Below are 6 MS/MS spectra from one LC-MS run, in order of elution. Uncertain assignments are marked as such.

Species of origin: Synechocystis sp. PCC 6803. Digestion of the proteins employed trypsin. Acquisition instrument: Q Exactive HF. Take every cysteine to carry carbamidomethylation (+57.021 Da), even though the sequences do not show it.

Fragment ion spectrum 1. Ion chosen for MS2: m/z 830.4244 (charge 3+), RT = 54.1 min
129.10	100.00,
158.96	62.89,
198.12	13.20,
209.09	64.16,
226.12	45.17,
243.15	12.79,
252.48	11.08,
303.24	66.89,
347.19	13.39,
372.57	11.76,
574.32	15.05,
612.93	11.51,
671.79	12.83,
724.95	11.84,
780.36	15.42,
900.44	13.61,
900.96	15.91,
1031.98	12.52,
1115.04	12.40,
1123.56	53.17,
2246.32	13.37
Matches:
1. NKPTFTPHMDTGDFVIIINAEK picked at isotope +1, probability 60%
2. anything else, probability 40%
Matched peaks:
129.10	100.00 [y1-H2O],
158.96	62.89 [unknown],
198.12	13.20 [unknown],
209.09	64.16 [unknown],
226.12	45.17 [b2-NH3],
243.15	12.79 [b2],
252.48	11.08 [unknown],
303.24	66.89 [unknown],
347.19	13.39 [y3],
372.57	11.76 [unknown],
574.32	15.05 [y5],
612.93	11.51 [unknown],
671.79	12.83 [unknown],
724.95	11.84 [unknown],
780.36	15.42 [unknown],
900.44	13.61 [unknown],
900.96	15.91 [unknown],
1031.98	12.52 [unknown],
1115.04	12.40 [y20-NH3^2+],
1123.56	53.17 [y20^2+],
2246.32	13.37 [unknown]

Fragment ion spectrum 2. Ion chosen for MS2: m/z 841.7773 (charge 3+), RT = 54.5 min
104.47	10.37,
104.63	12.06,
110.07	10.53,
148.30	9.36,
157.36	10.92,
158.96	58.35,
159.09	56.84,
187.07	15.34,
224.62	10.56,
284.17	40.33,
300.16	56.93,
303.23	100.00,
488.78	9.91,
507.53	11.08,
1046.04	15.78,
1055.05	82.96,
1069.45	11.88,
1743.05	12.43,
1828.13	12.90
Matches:
1. EGLIPATLYGHNGAESISLVVDHK picked at isotope +3, probability 50%
2. EGLIPATLYGHN[Deamidated]GAESISLVVDHK picked at isotope +2, probability 10%
3. anything else, probability 40%
The extra dalton could be deamidation or an isotope peak.
Matched peaks for the leading candidate:
104.47	10.37 [unknown],
104.63	12.06 [unknown],
110.07	10.53 [imm. H],
148.30	9.36 [unknown],
157.36	10.92 [unknown],
158.96	58.35 [unknown],
159.09	56.84 [unknown],
187.07	15.34 [b2],
224.62	10.56 [unknown],
284.17	40.33 [y2],
300.16	56.93 [b3],
303.23	100.00 [unknown],
488.78	9.91 [unknown],
507.53	11.08 [unknown],
1046.04	15.78 [y20-NH3^2+],
1055.05	82.96 [unknown],
1069.45	11.88 [unknown],
1743.05	12.43 [unknown],
1828.13	12.90 [unknown]

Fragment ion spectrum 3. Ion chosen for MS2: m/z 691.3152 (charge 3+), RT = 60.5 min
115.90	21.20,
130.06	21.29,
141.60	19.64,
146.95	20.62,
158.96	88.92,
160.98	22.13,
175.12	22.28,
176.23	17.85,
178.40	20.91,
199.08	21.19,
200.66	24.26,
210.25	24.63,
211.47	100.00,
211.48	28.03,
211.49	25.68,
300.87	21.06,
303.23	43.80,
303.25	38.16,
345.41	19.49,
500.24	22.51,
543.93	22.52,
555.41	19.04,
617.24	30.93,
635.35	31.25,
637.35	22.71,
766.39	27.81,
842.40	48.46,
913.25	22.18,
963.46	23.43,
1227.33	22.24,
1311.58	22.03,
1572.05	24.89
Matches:
1. DRDLVNEM[Oxidation]ADEMAEIFR picked at isotope +2, probability 85%
2. DRDLVNEMADEM[Oxidation]AEIFR picked at isotope +2, probability 5%
The peaks do not settle the modification site.
Matched peaks for the leading candidate:
115.90	21.20 [unknown],
130.06	21.29 [unknown],
141.60	19.64 [unknown],
146.95	20.62 [unknown],
158.96	88.92 [unknown],
160.98	22.13 [unknown],
175.12	22.28 [y1],
176.23	17.85 [unknown],
178.40	20.91 [unknown],
199.08	21.19 [unknown],
200.66	24.26 [unknown],
210.25	24.63 [unknown],
211.47	100.00 [unknown],
211.48	28.03 [unknown],
211.49	25.68 [unknown],
300.87	21.06 [unknown],
303.23	43.80 [unknown],
303.25	38.16 [unknown],
345.41	19.49 [unknown],
500.24	22.51 [b4],
543.93	22.52 [unknown],
555.41	19.04 [unknown],
617.24	30.93 [unknown],
635.35	31.25 [y5],
637.35	22.71 [unknown],
766.39	27.81 [y6],
842.40	48.46 [b7],
913.25	22.18 [unknown],
963.46	23.43 [unknown],
1227.33	22.24 [unknown],
1311.58	22.03 [unknown],
1572.05	24.89 [unknown]

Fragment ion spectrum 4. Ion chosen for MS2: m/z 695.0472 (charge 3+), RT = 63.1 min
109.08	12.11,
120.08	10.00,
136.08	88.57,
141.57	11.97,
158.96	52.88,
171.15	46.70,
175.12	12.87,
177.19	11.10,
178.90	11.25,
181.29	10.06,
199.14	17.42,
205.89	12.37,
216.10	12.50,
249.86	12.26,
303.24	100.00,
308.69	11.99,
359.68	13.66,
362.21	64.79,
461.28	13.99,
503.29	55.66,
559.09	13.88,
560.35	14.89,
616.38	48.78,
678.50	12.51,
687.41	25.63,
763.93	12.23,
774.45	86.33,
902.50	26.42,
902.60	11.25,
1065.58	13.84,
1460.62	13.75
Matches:
1. VVYVVLESQYQSALSAAVR picked at isotope +1, probability 99%
Matched peaks:
109.08	12.11 [unknown],
120.08	10.00 [unknown],
136.08	88.57 [imm. Y],
141.57	11.97 [unknown],
158.96	52.88 [unknown],
171.15	46.70 [a2],
175.12	12.87 [y1],
177.19	11.10 [unknown],
178.90	11.25 [unknown],
181.29	10.06 [unknown],
199.14	17.42 [b2],
205.89	12.37 [unknown],
216.10	12.50 [internal SQ],
249.86	12.26 [unknown],
303.24	100.00 [unknown],
308.69	11.99 [y6^2+],
359.68	13.66 [unknown],
362.21	64.79 [b3],
461.28	13.99 [b4],
503.29	55.66 [y5],
559.09	13.88 [unknown],
560.35	14.89 [b5],
616.38	48.78 [y6],
678.50	12.51 [unknown],
687.41	25.63 [y7],
763.93	12.23 [unknown],
774.45	86.33 [y8],
902.50	26.42 [y9],
902.60	11.25 [unknown],
1065.58	13.84 [unknown],
1460.62	13.75 [unknown]

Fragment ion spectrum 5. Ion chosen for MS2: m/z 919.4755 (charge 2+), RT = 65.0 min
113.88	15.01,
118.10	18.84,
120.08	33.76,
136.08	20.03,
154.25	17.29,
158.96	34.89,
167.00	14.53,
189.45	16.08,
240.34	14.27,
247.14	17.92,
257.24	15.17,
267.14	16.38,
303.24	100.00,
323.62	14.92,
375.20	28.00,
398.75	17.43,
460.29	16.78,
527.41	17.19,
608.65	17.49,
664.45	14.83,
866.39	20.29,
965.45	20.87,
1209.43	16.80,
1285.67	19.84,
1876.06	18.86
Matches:
1. FVAGIVDGIVGM[Oxidation]AVDETK picked at isotope +1, probability 60%
2. anything else, probability 40%
Matched peaks:
113.88	15.01 [unknown],
118.10	18.84 [unknown],
120.08	33.76 [imm. F],
136.08	20.03 [unknown],
154.25	17.29 [unknown],
158.96	34.89 [unknown],
167.00	14.53 [unknown],
189.45	16.08 [unknown],
240.34	14.27 [unknown],
247.14	17.92 [b2],
257.24	15.17 [unknown],
267.14	16.38 [unknown],
303.24	100.00 [unknown],
323.62	14.92 [unknown],
375.20	28.00 [b4],
398.75	17.43 [unknown],
460.29	16.78 [unknown],
527.41	17.19 [unknown],
608.65	17.49 [unknown],
664.45	14.83 [unknown],
866.39	20.29 [y8],
965.45	20.87 [y9],
1209.43	16.80 [unknown],
1285.67	19.84 [y13-CH4SO],
1876.06	18.86 [unknown]

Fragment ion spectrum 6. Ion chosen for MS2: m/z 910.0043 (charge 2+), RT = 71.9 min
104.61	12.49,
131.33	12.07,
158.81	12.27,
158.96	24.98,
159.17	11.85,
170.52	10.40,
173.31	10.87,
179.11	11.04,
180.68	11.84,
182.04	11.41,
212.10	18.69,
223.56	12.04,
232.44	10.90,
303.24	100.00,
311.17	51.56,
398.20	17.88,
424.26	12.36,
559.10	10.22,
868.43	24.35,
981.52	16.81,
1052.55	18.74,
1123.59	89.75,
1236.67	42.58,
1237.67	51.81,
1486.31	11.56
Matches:
1. ALSPNVIAALQIMYTGR picked at isotope +1, probability 90%
Matched peaks:
104.61	12.49 [unknown],
131.33	12.07 [unknown],
158.81	12.27 [unknown],
158.96	24.98 [unknown],
159.17	11.85 [unknown],
170.52	10.40 [unknown],
173.31	10.87 [unknown],
179.11	11.04 [unknown],
180.68	11.84 [unknown],
182.04	11.41 [unknown],
212.10	18.69 [unknown],
223.56	12.04 [unknown],
232.44	10.90 [unknown],
303.24	100.00 [unknown],
311.17	51.56 [internal PNV],
398.20	17.88 [internal SPNV],
424.26	12.36 [internal PNVI],
559.10	10.22 [unknown],
868.43	24.35 [y7],
981.52	16.81 [y8],
1052.55	18.74 [y9],
1123.59	89.75 [y10],
1236.67	42.58 [y11],
1237.67	51.81 [y11 13C],
1486.31	11.56 [unknown]